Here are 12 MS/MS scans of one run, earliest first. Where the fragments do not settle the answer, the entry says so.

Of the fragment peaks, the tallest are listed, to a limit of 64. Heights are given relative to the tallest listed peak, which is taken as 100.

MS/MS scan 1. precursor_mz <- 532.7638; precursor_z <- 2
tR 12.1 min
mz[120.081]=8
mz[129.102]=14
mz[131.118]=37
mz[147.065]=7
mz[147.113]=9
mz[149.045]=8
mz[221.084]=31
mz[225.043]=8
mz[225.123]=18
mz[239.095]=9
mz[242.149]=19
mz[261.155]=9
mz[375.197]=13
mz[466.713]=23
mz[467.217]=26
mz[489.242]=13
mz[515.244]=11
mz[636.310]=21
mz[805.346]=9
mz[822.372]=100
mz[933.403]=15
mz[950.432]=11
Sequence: IQGEFNNGGK at M+1 [leaning]; or IQADFNNGGK at M+1 [doubtful]
Ions assigned, taking the likeliest candidate: 822.372 = y8; 467.217 = y9-H2O(2+) 13C; 466.713 = y9-H2O(2+); 636.310 = y6; 242.149 = b2; 225.123 = b2-NH3; 933.403 = y9-NH3; 129.102 = y1-H2O; 375.197 = y4; 489.242 = y5; 950.432 = y9; 805.346 = y8-NH3; 261.155 = y3; 147.113 = y1; 120.081 = imm. F

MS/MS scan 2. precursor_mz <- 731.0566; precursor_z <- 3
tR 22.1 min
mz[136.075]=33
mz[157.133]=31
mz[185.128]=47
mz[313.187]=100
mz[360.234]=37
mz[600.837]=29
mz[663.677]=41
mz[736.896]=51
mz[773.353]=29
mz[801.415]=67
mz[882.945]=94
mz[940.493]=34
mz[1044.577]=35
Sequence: IAQIYEGTNGVQSQDLIGRK at M+1 [fairly confident]
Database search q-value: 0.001
Ions assigned: 313.187 = b3; 882.945 = y16(2+); 801.415 = y15(2+); 736.896 = y14(2+); 185.128 = b2; 360.234 = y3; 1044.577 = y9; 136.075 = imm. Y; 157.133 = a2; 600.837 = y11(2+)

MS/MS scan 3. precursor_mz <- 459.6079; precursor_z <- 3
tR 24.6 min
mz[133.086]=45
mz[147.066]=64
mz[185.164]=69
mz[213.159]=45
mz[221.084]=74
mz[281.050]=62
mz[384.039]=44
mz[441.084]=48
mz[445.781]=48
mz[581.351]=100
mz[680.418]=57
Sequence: VLGTDPLVVAVHR at M+1 [fairly confident]
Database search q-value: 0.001
Ions assigned: 581.351 = y5; 185.164 = a2; 680.418 = y6; 445.781 = y8(2+); 213.159 = b2

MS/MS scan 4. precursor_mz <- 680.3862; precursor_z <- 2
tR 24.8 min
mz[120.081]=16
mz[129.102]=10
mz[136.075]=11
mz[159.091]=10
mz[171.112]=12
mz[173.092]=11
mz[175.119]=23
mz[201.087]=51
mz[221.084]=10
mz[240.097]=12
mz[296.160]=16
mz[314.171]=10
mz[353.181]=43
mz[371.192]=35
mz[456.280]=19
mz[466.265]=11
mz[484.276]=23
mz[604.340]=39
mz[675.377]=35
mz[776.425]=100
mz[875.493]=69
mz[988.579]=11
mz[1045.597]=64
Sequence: EALGLVTAGSTLAR at M+1 [tentative]; or EAIGLVTAGSTLAR at M+1 [tentative]
Ions assigned, taking the likeliest candidate: 776.425 = y8; 875.493 = y9; 1045.597 = y11; 201.087 = b2; 353.181 = b4-H2O; 604.340 = y6; 371.192 = b4; 675.377 = y7; 484.276 = b5; 175.119 = y1; 456.280 = a5; 296.160 = b3-H2O; 171.112 = internal LG; 988.579 = y10; 466.265 = b5-H2O; 173.092 = a2; 314.171 = b3

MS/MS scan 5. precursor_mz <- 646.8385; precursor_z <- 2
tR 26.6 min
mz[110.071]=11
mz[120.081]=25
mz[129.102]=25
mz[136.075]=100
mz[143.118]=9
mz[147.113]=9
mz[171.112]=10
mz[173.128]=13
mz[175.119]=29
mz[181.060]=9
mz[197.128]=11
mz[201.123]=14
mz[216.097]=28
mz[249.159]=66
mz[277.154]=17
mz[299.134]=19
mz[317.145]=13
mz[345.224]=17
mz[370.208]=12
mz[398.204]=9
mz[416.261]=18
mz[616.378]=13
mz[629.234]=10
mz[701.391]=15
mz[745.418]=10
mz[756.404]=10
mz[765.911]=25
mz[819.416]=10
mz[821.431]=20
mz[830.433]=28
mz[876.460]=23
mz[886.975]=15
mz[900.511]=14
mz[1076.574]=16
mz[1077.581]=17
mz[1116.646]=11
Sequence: SQTVMESLLQR at M+1 [confident]
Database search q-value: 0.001
Ions assigned: 175.119 = y1; 216.097 = b2; 876.460 = y7; 299.134 = b3-H2O; 416.261 = y3; 1077.581 = y9 13C; 1076.574 = y9; 616.378 = y5; 317.145 = b3; 745.418 = y6; 398.204 = b4-H2O

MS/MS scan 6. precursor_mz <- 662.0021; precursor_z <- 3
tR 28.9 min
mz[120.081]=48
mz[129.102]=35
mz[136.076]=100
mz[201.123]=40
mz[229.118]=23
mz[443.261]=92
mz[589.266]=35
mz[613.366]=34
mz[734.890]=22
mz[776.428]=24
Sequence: M[+15.9949]LDNVIDINYYAVPQAK at M+1 [fairly confident]
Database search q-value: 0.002
Ions assigned: 136.076 = imm. Y; 443.261 = y4; 201.123 = y2-NH3; 589.266 = b5; 129.102 = y1-H2O; 613.366 = y6; 776.428 = y7; 229.118 = internal LD

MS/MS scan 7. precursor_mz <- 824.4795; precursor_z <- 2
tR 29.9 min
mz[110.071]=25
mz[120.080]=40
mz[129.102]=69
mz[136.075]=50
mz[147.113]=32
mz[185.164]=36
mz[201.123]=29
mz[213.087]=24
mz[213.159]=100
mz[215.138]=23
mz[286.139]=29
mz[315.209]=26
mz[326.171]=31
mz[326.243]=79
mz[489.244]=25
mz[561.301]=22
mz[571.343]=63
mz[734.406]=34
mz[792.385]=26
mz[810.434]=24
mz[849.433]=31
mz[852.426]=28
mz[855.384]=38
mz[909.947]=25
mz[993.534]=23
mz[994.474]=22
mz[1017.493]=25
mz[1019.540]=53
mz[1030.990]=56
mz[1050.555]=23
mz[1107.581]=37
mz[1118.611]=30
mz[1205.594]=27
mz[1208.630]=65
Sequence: VLLITGGTGSFGNAVLK at M+1 [fairly confident]
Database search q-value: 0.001
Ions assigned: 213.159 = b2; 326.243 = b3; 129.102 = y1-H2O; 1208.630 = y13; 120.080 = imm. F; 1107.581 = y12; 185.164 = a2; 147.113 = y1; 1050.555 = y11; 993.534 = y10

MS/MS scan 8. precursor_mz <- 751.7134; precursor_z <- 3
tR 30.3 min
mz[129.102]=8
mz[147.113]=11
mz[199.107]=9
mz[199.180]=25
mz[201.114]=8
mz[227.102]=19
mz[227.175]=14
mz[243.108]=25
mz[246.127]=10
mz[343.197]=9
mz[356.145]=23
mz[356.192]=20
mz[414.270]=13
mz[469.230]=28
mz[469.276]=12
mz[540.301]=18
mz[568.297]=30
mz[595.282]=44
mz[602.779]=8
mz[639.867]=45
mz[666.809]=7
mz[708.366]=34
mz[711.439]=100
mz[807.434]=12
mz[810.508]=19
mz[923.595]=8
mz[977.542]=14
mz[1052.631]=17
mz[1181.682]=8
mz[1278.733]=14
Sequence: NQLLGSM[+15.9949]TDEVAGLVLGNNYK at M+1 [fairly confident]
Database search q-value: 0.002
Ions assigned: 595.282 = y5; 708.366 = y6; 243.108 = b2; 356.192 = b3; 977.542 = y9; 469.276 = b4; 807.434 = y7; 147.113 = y1; 129.102 = y1-H2O

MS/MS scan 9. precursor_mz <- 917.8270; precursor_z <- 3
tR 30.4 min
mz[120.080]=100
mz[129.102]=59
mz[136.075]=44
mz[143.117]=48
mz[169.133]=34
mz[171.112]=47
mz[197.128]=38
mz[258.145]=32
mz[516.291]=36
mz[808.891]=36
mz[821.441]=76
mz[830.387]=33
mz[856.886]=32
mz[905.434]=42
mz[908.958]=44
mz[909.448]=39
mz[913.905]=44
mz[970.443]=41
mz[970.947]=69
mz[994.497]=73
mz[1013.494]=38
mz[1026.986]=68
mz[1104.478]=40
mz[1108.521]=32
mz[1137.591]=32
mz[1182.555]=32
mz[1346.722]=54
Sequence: KYFQEQVAPVLTPISLDPAHPFPR at M+1 [tentative]
Ions assigned: 120.080 = imm. F; 821.441 = y7; 994.497 = b8; 1346.722 = y12; 136.075 = imm. Y; 905.434 = b7-H2O; 516.291 = y4

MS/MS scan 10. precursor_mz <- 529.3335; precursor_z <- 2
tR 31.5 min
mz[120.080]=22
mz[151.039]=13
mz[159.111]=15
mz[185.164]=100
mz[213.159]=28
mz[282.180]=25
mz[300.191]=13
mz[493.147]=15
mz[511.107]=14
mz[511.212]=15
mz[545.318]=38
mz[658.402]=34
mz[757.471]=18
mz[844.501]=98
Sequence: VLSVIWALR at M+1 [confident]
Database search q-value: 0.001
Ions assigned: 185.164 = a2; 844.501 = y7; 545.318 = y4; 658.402 = y5; 213.159 = b2; 282.180 = b3-H2O; 757.471 = y6; 300.191 = b3

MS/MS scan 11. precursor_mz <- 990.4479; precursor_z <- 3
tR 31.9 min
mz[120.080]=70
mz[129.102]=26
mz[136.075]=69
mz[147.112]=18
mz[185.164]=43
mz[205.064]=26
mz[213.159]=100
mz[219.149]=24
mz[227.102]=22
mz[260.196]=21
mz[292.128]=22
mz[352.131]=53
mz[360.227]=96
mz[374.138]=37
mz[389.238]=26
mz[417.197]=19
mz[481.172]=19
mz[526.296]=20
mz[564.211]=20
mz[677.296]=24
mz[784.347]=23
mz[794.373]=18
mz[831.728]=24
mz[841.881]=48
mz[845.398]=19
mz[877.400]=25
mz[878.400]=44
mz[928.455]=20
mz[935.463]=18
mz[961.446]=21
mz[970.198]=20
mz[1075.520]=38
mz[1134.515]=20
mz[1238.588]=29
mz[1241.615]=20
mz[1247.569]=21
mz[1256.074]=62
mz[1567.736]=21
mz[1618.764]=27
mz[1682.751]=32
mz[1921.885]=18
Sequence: M[+15.9949]GFETLVEAGYSPEMAYFEC[+57.0215]LHELK at M+2 [confident]
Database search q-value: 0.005
Ions assigned: 120.080 = imm. F; 136.075 = imm. Y; 352.131 = b3; 1075.520 = y8; 1238.588 = y9; 389.238 = y3; 129.102 = y1-H2O; 205.064 = b2; 877.400 = y14(2+); 677.296 = b6-H2O; 292.128 = internal AGY; 260.196 = y2; 564.211 = b5-H2O; 526.296 = y4; 928.455 = y7; 481.172 = b4; 794.373 = b7; 147.112 = y1

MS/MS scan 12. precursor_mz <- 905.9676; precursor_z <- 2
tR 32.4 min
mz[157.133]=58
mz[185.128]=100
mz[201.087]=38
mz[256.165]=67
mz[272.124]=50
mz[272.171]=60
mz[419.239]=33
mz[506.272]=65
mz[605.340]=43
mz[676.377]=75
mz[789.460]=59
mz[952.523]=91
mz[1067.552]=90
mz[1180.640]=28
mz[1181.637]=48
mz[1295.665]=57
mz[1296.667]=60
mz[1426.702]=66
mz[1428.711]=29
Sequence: LAAQMDLDYLAVSFPR at M+1 [confident]
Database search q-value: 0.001
Ions assigned: 185.128 = b2; 952.523 = y8; 1067.552 = y9; 676.377 = y6; 256.165 = b3; 1426.702 = y12; 506.272 = y4; 1296.667 = y11 13C; 272.171 = y2; 789.460 = y7; 157.133 = a2; 1295.665 = y11; 1181.637 = y10 13C; 605.340 = y5; 419.239 = y3; 1180.640 = y10

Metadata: Conditions of this sample: material: biological traces on historical clothing; extract: SDS-PAGE single band, trypsin digest. The digest was prepared with trypsin. Data were collected on Orbitrap Astral.